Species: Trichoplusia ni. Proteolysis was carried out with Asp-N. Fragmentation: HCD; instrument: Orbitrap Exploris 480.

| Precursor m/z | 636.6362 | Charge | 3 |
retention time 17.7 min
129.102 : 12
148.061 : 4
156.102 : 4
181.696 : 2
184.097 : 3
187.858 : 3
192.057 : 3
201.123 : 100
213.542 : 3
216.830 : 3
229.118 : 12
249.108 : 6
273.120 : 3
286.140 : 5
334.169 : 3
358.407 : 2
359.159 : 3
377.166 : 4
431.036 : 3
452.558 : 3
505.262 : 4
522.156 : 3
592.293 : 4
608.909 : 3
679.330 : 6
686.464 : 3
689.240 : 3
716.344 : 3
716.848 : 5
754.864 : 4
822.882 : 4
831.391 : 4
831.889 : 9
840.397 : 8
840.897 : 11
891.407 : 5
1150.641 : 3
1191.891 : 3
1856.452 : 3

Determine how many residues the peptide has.
A total of 17 residues.

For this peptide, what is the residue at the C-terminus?
Glutamate, i.e. E.

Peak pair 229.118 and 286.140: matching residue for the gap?
The gap is 57.022, which matches glycine (G), residue mass 57.021.

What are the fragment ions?
148.061 y1, 249.108 y2, 377.166 y3, 505.262 y4, 592.293 y5, 679.330 y6, 754.864 y13++, 840.397 y15++, 229.118 b2, 286.140 b3, 359.159 y3-H2O, 891.407 y8-NH3, 831.391 y15-H2O++, 831.889 y15-NH3++, 201.123 a2, 273.120 int. GNT, 840.897 y15++ iso1

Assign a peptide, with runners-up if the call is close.
DIGNTENQKQTSSKQTE (prob. 99%)